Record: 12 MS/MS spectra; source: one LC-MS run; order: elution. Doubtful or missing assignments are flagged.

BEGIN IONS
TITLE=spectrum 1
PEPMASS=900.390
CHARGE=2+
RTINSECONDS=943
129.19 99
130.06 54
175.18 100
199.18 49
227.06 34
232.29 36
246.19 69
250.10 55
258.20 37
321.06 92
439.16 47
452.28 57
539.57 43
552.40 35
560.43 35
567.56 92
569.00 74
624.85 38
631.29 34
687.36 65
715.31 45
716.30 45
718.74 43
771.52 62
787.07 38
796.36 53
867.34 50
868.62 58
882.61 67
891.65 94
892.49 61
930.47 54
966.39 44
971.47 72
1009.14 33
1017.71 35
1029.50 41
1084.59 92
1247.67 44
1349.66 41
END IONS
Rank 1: KGSSNNQDVVTCDMACK
Confidence in the match: fairly confident
Taxon: Homo sapiens
Annotation: 129.19 y1-H2O; 250.10 y2; 321.06 y3; 452.28 y4; 771.52 y7; 891.65 precursor-H2O++; 930.47 b9; 1029.50 b10; 1084.59 y10

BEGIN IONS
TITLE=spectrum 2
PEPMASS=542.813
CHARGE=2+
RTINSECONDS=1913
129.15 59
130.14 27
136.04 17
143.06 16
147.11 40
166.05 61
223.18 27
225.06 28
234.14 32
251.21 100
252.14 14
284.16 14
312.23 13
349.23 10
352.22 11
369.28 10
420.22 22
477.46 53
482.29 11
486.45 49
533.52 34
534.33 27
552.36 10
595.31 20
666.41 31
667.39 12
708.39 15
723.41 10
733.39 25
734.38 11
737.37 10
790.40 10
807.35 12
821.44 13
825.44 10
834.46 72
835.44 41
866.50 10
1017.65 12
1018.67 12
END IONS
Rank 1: IHTSLIGCIK
Confidence in the match: fairly confident
Annotation: 129.15 y1-H2O; 147.11 y1; 223.18 a2; 251.21 b2; 352.22 b3; 420.22 y4; 477.46 y9-H2O++; 486.45 y9++; 552.36 b5; 733.39 y7; 734.38 y7 isotope; 807.35 b8-H2O; 825.44 b8; 834.46 y8; 835.44 y8 isotope

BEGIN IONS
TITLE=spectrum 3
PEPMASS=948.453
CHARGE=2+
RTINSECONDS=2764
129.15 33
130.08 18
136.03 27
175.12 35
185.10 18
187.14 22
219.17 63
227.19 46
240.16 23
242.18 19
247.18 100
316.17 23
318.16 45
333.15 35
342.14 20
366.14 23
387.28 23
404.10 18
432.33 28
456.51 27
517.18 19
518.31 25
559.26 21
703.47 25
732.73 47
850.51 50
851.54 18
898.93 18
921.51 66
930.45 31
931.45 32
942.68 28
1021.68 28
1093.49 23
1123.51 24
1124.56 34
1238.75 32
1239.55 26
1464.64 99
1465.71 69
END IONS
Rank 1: VFANPEDCVAFGKGENAK
Confidence in the match: fairly confident
Taxon: Homo sapiens
Annotation: 129.15 y1-H2O; 219.17 a2; 247.18 b2; 318.16 b3; 404.10 a4; 432.33 b4; 518.31 y5; 703.47 y7; 732.73 y14++; 850.51 y8; 851.54 y8 isotope; 898.93 y17++; 921.51 y9; 1123.51 y11; 1238.75 y12; 1239.55 y12 isotope; 1464.64 y14; 1465.71 y14 isotope

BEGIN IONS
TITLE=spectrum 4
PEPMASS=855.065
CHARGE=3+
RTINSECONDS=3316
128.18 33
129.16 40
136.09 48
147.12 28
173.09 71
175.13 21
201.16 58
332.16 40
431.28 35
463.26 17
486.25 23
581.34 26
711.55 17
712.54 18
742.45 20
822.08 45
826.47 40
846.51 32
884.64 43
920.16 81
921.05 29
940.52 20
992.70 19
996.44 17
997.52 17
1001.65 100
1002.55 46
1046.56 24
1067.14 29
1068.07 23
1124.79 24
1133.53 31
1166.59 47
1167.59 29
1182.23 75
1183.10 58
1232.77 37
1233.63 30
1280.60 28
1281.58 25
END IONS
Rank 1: VTDDMYAEQTENPENPLRCPIK
Confidence in the match: fairly confident
Taxon: Homo sapiens
Annotation: 129.16 y1-H2O; 136.09 imm. Y; 147.12 y1; 173.09 a2; 201.16 b2; 431.28 b4; 463.26 b8++; 822.08 y21+++; 826.47 y7; 884.64 y15++; 920.16 y16++; 940.52 y8; 992.70 y17-H2O++; 1001.65 y17++; 1067.14 y18++; 1124.79 y19++; 1166.59 y10; 1167.59 y10 isotope; 1182.23 y20++; 1232.77 y21++; 1280.60 y11; 1281.58 y11 isotope

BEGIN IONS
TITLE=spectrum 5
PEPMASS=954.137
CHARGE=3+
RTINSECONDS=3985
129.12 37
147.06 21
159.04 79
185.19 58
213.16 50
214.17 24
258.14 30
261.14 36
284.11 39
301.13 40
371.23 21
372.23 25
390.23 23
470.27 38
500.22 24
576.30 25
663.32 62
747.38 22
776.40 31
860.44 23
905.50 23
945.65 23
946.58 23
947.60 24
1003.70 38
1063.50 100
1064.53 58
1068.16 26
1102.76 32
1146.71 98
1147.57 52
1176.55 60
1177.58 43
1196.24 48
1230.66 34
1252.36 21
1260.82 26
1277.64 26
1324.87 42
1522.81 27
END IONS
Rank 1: VLEQVSAQLEECKGQTEQLELENSR
Confidence in the match: fairly confident
Taxon: Homo sapiens
Annotation: 185.19 a2; 213.16 b2; 470.27 b4; 747.38 y6; 860.44 y7; 1003.70 y17++; 1102.76 y19++; 1146.71 y20++; 1196.24 y21++; 1324.87 y23++

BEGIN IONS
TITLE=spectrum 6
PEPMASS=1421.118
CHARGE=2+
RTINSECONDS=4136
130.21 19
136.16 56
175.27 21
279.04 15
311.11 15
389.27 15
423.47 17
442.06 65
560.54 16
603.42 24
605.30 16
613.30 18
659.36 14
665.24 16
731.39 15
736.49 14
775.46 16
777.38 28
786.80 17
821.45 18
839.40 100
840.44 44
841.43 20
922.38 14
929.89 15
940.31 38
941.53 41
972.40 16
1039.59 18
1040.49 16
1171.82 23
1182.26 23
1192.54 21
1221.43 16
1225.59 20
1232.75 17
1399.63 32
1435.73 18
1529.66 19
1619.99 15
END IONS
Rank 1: YDYYYNTDSKESSWVTPESCLYK
Confidence in the match: fairly confident
Taxon: Homo sapiens
Annotation: 130.21 y1-NH3; 279.04 b2; 423.47 y3; 442.06 b3; 605.30 b4; 613.30 y5; 821.45 y7-H2O; 839.40 y7; 840.44 y7 isotope; 922.38 y8-H2O; 929.89 y16++; 940.31 y8; 1039.59 y9; 1225.59 y10; 1399.63 y12; 1529.66 b12

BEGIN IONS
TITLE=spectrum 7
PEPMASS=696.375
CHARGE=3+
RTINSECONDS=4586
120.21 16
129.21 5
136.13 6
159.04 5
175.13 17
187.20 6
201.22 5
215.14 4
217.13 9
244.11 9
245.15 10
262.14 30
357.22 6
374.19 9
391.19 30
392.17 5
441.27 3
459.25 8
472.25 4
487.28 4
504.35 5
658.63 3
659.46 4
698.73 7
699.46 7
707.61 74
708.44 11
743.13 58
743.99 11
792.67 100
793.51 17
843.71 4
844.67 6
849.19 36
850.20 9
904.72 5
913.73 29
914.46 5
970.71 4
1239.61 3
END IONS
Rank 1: FNEIVAPGSVQCLAVLRDR
Confidence in the match: fairly confident
Taxon: Homo sapiens
Annotation: 120.21 imm. F; 175.13 y1; 244.11 b2-H2O; 245.15 b2-NH3; 262.14 b2; 374.19 b3-NH3; 391.19 b3; 392.17 b3 isotope; 472.25 y13+++; 487.28 b4-NH3; 504.35 b4; 707.61 y13++; 743.13 y14++; 792.67 y15++; 849.19 y16++; 904.72 y17-H2O++; 913.73 y17++; 970.71 y18++

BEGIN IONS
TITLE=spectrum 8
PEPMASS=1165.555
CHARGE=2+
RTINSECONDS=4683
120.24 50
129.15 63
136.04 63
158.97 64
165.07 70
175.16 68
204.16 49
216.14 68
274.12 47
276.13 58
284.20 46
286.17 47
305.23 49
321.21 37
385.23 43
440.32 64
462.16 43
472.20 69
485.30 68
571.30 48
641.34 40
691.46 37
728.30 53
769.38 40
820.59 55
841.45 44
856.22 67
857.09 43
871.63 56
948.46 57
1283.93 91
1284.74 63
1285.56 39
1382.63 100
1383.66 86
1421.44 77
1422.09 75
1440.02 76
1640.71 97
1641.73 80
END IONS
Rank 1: ESSWVTPESCLYKESWLTGK
Confidence in the match: fairly confident
Taxon: Homo sapiens
Annotation: 129.15 y1-H2O; 136.04 imm. Y; 158.97 imm. W; 204.16 y2; 276.13 a3; 286.17 b3-H2O; 305.23 y3; 472.20 b4-H2O; 571.30 b5-H2O; 691.46 y6; 769.38 b7-H2O; 820.59 y7 or b14++; 871.63 y15++; 948.46 y8; 1382.63 b12; 1383.66 b12 isotope; 1640.71 y14; 1641.73 y14 isotope

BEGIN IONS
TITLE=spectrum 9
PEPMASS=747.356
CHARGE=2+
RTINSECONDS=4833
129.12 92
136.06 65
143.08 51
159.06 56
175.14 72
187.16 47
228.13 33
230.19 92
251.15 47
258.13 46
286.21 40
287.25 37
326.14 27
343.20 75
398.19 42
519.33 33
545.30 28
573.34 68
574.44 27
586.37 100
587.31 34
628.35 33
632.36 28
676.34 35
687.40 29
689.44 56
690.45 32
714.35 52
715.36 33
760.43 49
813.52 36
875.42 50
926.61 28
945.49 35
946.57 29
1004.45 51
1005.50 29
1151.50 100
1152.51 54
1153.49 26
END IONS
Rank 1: NDIFEDAGILCQR
Confidence in the match: fairly confident
Taxon: Homo sapiens
Annotation: 175.14 y1; 230.19 b2; 326.14 b3-NH3; 343.20 b3; 519.33 y4; 632.36 y5; 689.44 y6; 690.45 y6 isotope; 760.43 y7; 875.42 y8; 1004.45 y9; 1005.50 y9 isotope; 1151.50 y10; 1152.51 y10 isotope

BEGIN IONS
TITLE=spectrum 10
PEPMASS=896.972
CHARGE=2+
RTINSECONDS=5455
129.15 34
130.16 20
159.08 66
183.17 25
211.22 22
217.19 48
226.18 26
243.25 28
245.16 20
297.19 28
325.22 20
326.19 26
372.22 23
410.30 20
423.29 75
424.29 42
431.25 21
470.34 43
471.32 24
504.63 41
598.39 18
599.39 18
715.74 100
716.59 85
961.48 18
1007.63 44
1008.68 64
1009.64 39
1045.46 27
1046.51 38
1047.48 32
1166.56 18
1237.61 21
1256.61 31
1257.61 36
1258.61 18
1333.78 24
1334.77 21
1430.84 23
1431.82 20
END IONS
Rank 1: DEQSNPAPQVQKPRAK
Confidence in the match: leaning
Annotation: 129.15 y1-H2O; 217.19 a2; 245.16 b2; 1166.56 a11; 1333.78 y12; 1334.77 y12 isotope

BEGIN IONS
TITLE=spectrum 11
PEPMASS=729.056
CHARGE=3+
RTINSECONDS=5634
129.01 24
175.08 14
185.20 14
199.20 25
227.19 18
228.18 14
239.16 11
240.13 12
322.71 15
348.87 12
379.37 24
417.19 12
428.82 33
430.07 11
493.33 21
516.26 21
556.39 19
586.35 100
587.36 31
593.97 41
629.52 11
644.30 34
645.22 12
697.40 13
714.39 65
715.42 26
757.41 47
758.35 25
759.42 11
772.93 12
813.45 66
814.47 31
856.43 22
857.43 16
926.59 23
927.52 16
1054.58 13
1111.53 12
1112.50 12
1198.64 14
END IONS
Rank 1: EVCKVVSDVLKEVEVQEPR
Confidence in the match: fairly confident
Annotation: 175.08 y1; 379.37 y6++; 428.82 y7++; 493.33 y8++; 757.41 y6; 758.35 y6 isotope; 856.43 y7; 1054.58 b10-H2O

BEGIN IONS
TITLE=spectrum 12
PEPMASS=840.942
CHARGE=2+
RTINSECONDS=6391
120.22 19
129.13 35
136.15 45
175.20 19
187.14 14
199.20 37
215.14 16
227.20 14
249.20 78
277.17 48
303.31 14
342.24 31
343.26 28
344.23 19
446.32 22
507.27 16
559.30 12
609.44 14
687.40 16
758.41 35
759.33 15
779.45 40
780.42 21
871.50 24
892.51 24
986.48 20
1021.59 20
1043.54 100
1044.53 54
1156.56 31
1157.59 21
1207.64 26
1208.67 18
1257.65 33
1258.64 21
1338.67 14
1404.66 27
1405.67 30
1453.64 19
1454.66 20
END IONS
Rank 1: YIFTLGDIAQLCPAR
Confidence in the match: fairly confident
Taxon: Homo sapiens
Annotation: 120.22 imm. F; 175.20 y1; 249.20 a2; 277.17 b2; 343.26 y3; 446.32 y4; 507.27 b4-H2O; 559.30 y5; 687.40 y6; 758.41 y7; 759.33 y7 isotope; 871.50 y8; 986.48 y9; 1043.54 y10; 1044.53 y10 isotope; 1156.56 y11; 1157.59 y11 isotope; 1207.64 a11; 1257.65 y12; 1258.64 y12 isotope; 1338.67 b12; 1404.66 y13

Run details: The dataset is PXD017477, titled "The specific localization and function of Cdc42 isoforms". Organism of origin: Homo sapiens. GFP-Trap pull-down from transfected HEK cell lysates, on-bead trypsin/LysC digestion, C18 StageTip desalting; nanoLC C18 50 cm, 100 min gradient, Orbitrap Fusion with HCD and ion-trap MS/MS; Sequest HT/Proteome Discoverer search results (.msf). Sample conditions: strain: HEK; material: cell lysate; extract: GFP-Trap immunoprecipitation, on-bead trypsin/LysC digest; time: 2 days after transfection. Digested with trypsin. Fragmentation was carried out by HCD, with Orbitrap Fusion as the instrument. Fragments were measured at unit resolution, so match them within 0.5 m/z.